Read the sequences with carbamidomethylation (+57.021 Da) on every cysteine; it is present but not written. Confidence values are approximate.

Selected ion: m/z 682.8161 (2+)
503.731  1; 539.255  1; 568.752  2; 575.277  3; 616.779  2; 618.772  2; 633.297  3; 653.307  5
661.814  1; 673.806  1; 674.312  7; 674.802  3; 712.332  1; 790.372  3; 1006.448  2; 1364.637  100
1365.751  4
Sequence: KTESEHGSGYGGR, 0.90
PTMs: none | Molecular formula: C55H85N19O22 | Calculated mass: 1363.6117 Da | Error: +4.4 ppm | Cleavages seen: 4 of 12 | Residues whose order the peaks leave open: T2-E3, S4-E5, G7-R13
Peak assignments: p = 1364.637, p-NH3++ = 674.312, y7 = 653.307, b5 = 575.277, y8 = 790.372, y12++ = 618.772, y10 = 1006.448, y10++ = 503.731, p-H2O++ = 673.806, b6 = 712.332

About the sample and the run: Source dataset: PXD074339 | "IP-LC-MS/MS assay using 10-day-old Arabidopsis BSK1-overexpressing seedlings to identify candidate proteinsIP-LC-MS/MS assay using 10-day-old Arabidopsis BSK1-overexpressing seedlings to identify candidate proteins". Derived from Arabidopsis thaliana. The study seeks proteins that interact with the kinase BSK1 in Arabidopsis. Digest: trypsin. These are CID spectra acquired on timsTOF Pro.